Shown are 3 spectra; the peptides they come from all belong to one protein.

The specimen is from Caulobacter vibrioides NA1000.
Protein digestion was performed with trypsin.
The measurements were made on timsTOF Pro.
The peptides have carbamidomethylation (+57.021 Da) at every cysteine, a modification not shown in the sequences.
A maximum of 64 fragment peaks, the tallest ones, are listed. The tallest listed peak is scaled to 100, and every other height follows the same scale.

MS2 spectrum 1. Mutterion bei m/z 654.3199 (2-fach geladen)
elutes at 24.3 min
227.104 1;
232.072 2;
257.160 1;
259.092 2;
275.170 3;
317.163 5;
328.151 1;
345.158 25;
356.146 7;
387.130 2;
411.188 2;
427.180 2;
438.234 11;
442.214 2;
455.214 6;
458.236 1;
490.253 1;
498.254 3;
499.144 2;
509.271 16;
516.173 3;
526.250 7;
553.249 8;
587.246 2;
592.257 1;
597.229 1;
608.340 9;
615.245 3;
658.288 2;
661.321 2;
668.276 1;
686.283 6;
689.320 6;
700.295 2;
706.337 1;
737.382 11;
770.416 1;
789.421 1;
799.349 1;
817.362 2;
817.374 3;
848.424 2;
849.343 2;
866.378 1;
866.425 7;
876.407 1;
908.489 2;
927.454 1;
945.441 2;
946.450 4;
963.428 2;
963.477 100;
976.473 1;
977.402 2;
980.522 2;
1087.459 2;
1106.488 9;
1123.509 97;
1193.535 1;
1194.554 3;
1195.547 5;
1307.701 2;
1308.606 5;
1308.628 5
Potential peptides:
- IACPEEVAYQK: 99%
What each peak is: y2 275.17; y3 438.23; y4 509.27; y5 608.34; y6 737.38; y7 866.43; y8 963.48; y9 1123.51; y10 1194.55; b3 345.16; b4 442.21; b6 700.30; y2-H2O 257.16; y8-NH3 946.45; y9-NH3 1106.49; b5-H2O 553.25; a3 317.16; internal-PE 227.10; internal-EE 259.09; internal-PEE 356.15; internal-CPE 387.13; internal-PEEV 455.21; internal-CPEE 516.17; internal-PEEVA 526.25

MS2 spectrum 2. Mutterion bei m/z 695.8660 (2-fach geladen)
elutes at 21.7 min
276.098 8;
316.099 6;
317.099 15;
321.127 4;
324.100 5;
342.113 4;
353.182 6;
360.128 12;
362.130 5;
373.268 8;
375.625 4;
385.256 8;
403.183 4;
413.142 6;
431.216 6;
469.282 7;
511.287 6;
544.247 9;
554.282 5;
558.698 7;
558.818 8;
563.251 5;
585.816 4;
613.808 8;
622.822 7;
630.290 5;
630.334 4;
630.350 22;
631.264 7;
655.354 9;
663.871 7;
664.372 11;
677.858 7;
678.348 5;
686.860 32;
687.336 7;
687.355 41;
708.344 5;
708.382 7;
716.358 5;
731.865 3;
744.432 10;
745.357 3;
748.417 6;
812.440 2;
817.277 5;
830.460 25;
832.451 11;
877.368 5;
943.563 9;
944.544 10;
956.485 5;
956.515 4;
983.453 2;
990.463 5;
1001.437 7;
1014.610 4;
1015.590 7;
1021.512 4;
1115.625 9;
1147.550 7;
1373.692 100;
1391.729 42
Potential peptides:
- QM(ox)TALSIEEKPK: 99%
What each peak is: y5 630.35; y7 830.46; y8 943.56; y10 1115.63; b2 276.10; b10 1147.55; b11++ 622.82; y7-H2O 812.44; b3-NH3 360.13; b5-NH3 544.25; b6-H2O 630.29; b6-NH3 631.26; b11-H2O++ 613.81; precursor-H2O++ 686.86; precursor-NH3++ 687.36

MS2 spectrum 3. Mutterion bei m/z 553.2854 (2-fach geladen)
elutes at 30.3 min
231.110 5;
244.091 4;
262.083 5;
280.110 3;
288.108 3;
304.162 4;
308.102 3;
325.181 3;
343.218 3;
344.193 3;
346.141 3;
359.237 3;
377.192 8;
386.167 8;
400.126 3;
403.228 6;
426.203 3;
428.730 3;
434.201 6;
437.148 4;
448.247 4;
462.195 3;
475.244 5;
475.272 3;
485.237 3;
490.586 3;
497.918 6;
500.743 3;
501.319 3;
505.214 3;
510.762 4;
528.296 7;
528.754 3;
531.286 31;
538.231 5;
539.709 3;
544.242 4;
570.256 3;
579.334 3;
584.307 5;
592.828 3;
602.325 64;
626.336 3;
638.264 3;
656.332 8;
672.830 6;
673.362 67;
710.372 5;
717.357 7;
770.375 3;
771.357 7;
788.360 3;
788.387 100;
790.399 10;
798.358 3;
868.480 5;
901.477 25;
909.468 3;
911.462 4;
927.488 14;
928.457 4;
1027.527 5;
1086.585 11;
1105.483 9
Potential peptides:
- GFIDAAQVER: 99%
What each peak is: y2 304.16; y3 403.23; y4 531.29; y5 602.33; y6 673.36; y7 788.39; y8 901.48; y5-H2O 584.31; y6-NH3 656.33; y7-H2O 770.38; y7-NH3 771.36; internal-DAAQ 386.17

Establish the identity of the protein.
Glucose-1-phosphate thymidylyltransferase (CCNA_01199, A0A0H3C7C7).

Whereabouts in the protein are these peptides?
QMTALSIEEKPK (151-162), IACPEEVAYQK (248-258), GFIDAAQVER (259-268).

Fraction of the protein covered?
33 of its 289 residues (11%).